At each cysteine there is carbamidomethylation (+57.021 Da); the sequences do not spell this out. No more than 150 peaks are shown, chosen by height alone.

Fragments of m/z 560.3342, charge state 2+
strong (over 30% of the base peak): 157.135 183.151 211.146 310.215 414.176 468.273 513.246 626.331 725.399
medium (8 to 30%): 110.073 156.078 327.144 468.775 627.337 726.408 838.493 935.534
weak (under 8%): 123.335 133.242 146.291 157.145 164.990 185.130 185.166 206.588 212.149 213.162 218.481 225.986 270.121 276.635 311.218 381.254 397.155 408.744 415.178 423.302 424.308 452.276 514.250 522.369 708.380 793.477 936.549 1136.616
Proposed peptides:
1. AIPLVLVSGNH, 0.99
Formula: C51H86N14O14
Precursor error: +8.1 ppm
Matched intensity: 93%
Protein: Serine/threonine-protein phosphatase CPPED1 (CPPED1, Q9BRF8)
Protein positions: 118-128
Organism: Homo sapiens
Measured neutral mass: 1118.654 Da
Order taken from the database: A1-I2
Ion assignments: 110.073 imm(H), 156.078 y_1+, 157.135 a_2+, 183.151 internal-IP-CO, 185.130 b_2+, 185.166 internal-LV-CO, 211.146 internal-IP, 212.149 internal-IP iso1, 213.162 internal-LV, 270.121 y_2+, 310.215 internal-PLV, 311.218 internal-PLV iso1, 327.144 y_3+, 414.176 y_4+, 415.178 y_4+ iso1, 423.302 internal-IPLV, 424.308 internal-IPLV iso1, 468.273 y_9++, 468.775 y_9++ iso1, 513.246 y_5+, 514.250 y_5+ iso1, 522.369 internal-PLVLV, 626.331 y_6+, 627.337 y_6+ iso1, 708.380 y_7-NH3+, 725.399 y_7+, 726.408 y_7+ iso1, 838.493 y_8+, 935.534 y_9+

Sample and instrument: This sample is of Homo sapiens origin. Peptide fragmentation: HCD.